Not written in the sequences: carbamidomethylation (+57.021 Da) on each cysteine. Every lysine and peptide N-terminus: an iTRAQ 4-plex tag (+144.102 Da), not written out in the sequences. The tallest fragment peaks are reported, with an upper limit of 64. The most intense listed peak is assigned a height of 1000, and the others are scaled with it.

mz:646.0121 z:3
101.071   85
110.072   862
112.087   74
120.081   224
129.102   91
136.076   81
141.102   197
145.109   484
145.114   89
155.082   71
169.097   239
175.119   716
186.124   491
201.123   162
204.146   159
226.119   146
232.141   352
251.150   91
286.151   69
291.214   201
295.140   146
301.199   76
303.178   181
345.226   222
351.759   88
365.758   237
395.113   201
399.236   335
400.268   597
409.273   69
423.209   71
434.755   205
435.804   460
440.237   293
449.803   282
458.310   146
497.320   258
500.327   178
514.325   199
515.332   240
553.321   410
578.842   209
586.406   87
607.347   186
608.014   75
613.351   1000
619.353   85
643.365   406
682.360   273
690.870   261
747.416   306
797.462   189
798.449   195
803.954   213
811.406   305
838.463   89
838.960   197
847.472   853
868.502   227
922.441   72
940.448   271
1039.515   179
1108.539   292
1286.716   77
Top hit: SLLKS[Phospho]VEEELHQR (prob. 99%)
Formula: C75[13C]6H139N22[15N]2O28P
Theoretical neutral mass: 1935.0070 Da
Backbone bonds with an ion: 12 of 12
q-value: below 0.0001
Protein: Mitogen-activated protein kinase kinase kinase kinase 3 (Map4k3, Q99JP0)
Residues the ladder does not order: none
Annotated peaks: 101.071 [imm. Q], 110.072 [imm. H], 112.087 [imm. R-NH3], 145.109 [cleaved tag], 175.119 [y1], 204.146 [a1], 232.141 [b1], 251.150 [internal LH], 286.151 [y2-NH3], 303.178 [y2], 345.226 [b2], 365.758 [b4²⁺], 400.268 [b5-H3PO4²⁺], 423.209 [y3-NH3], 440.237 [y3], 449.803 [b6-H3PO4²⁺], 458.310 [b3], 514.325 [b7-H3PO4²⁺], 553.321 [y4], 578.842 [b8-H3PO4²⁺], 613.351 [precursor-H3PO4³⁺], 643.365 [b9-H3PO4²⁺], 682.360 [y5], 690.870 [y10-H3PO4²⁺], 747.416 [y11-H3PO4²⁺], 803.954 [y12-H3PO4²⁺], 811.406 [y6], 922.441 [y7-H2O], 940.448 [y7], 1039.515 [y8], 1108.539 [y9-H3PO4]

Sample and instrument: This one is from Mus musculus. Sample conditions: material: primary astrocytes; extract: singly phosphorylated peptides; fraction: 2. Digestion was done with trypsin. The data come from Q Exactive.